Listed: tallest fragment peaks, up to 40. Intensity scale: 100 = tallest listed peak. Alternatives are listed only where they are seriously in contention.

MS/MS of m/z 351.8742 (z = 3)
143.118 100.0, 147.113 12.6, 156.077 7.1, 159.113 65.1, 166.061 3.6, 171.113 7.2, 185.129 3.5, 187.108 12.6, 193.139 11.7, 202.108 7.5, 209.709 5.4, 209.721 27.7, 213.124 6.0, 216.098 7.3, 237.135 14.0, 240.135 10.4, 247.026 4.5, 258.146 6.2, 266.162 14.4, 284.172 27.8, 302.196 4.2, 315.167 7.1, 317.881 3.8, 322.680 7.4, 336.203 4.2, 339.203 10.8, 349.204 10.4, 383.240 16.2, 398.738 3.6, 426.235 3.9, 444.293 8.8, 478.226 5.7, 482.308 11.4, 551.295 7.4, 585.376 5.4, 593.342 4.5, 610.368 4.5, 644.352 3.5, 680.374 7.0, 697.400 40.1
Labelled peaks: 147.11 y1; 284.17 y2; 383.24 y3; 482.31 y4; 610.37 y5; 697.40 y6; 349.20 y6^2; 398.74 y7^2; 171.11 b1; 258.15 b2; 266.16 y2-H2O; 593.34 y5-NH3; 680.37 y6-NH3; 240.14 b2-H2O; 339.20 b3-H2O; 426.24 b4-H2O; 143.12 a1; 159.11 internal SV-CO; 187.11 internal SV; 216.10 internal SQ; 237.14 internal VH; 315.17 internal VSQ; 336.20 internal VVH
Match: (+57.02)-LSVSQVVHK (prob. 85%)
Modifications: carbamidomethylation on the N-terminus | Chemical formula: C46H80N14O14 | Calculated monoisotopic mass: 1052.5978 Da | Share of listed intensity explained: 76% | Bond coverage: 8 of 8 | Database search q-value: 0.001 | Neutral mass: 1052.601 Da | Residues whose order the peaks leave open: none

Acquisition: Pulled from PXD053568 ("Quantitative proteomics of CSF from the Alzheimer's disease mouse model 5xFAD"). Organism: Mus musculus. Sample conditions: material: cerebrospinal fluid. Digestion enzyme: trypsin. The spectra come from Q Exactive HF, and fragmentation was by HCD.